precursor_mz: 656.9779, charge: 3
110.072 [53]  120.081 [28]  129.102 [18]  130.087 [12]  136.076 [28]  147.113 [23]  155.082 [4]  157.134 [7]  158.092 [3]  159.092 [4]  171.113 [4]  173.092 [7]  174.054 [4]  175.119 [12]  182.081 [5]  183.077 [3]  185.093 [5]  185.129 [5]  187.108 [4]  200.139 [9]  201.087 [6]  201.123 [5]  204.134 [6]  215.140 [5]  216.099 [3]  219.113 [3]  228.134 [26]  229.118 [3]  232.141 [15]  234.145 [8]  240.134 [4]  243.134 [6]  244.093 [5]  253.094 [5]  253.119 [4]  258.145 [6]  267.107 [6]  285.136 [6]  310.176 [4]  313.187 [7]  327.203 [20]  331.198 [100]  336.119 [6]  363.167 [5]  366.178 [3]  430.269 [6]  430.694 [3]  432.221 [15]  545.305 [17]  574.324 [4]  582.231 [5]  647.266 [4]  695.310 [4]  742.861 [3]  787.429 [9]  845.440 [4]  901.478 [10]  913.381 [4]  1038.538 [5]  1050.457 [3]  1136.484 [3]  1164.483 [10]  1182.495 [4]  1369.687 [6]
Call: EAFHDIW[Dioxidation]HNELIAEGR [probable, 90%]
Chemical formula: C87H125N25O28
Error: -0.4 ppm
Explained intensity: 37%
Bonds covered: 10 of 15
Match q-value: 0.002
Stretches of unproven order: E1-A2, F3-H4, I6-W7, E10-L11, A13-E14
Ion assignments:
ion	m/z
y1	175.119
y2	232.141
y4	432.221
y5	545.305
y7	787.429
y8	901.478
y9	1038.538
y11	1369.687
y12 2+	742.861
b2	201.087
b9	1182.495
y1-NH3	158.092
b2-H2O	183.077
b5-H2O	582.231
b6-H2O	695.310
b7-H2O	913.381
b9-H2O	1164.483
b10-H2O 2+	647.266
a2	173.092
int HDI	366.178
immonium H	110.072
immonium F	120.081
immonium W	159.092

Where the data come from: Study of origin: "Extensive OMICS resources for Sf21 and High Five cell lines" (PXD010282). The study's record names Spodoptera frugiperda and Trichoplusia ni. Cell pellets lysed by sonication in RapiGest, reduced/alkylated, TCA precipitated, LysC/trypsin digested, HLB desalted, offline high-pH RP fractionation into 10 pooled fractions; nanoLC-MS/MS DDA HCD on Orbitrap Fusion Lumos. Sample details: strain: Sf21; material: cells; extract: tryptic peptides, high pH reversed-phase prefractionated; method: MaxQuant Andromeda peak list, HCD FTMS. Digestion protease: trypsin. Where isotope peaks gave a fragment's charge, it was converted to its singly charged m/z.